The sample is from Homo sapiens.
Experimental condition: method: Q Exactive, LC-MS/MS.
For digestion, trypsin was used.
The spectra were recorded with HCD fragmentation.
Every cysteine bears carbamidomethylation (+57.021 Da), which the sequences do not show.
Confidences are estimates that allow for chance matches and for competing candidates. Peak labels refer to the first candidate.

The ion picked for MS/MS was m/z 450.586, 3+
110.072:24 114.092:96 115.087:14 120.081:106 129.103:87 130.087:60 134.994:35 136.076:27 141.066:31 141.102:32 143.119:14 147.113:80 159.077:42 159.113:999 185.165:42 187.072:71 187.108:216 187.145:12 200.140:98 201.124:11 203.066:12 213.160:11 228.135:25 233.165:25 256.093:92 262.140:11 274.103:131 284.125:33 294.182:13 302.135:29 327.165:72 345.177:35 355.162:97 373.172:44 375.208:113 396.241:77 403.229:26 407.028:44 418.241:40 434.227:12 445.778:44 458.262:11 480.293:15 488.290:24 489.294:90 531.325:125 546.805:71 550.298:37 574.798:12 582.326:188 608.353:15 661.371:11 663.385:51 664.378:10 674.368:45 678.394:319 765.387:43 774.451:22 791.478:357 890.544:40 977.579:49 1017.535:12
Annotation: 147.113 (y1 +K) | 262.140 (y2 +D) | 418.241 (y3 +R) | 531.325 (y4 +L) | 678.394 (y5 +F) | 791.478 (y6 +L) | 396.241 (y6²⁺) | 890.544 (y7 +V) | 445.778 (y7²⁺) | 977.579 (y8 +S) | 489.294 (y8²⁺) | 546.805 (y9²⁺ +D) | 582.326 (y10²⁺ +A) | 187.108 (b2 +SV) | 373.172 (b4 +AD) | 129.103 (y1-H2O) | 130.087 (y1-NH3) | 661.371 (y5-NH3) | 774.451 (y6-NH3) | 480.293 (y8-H2O²⁺) | 355.162 (b4-H2O) | 159.113 (a2) | 345.177 (a4) | 159.077 (internal AD-CO) | 185.165 (internal VL-CO) | 187.072 (internal AD) | 203.066 (internal DS) | 213.160 (internal VL) | 256.093 (internal ADS-H2O) | 274.103 (internal ADS) | 284.125 (internal DSV-H2O) | 302.135 (internal DSV) | 120.081 (Imm-F)
First choice: SVADSVLFLRDK (confidence 99%)
PTMs: none
Matched intensity: 79%
Source protein: Thromboxane-A synthase (TBXAS1, P24557)
Position in protein: 119-130
Species: Homo sapiens
Residues the ladder does not order: S1-V2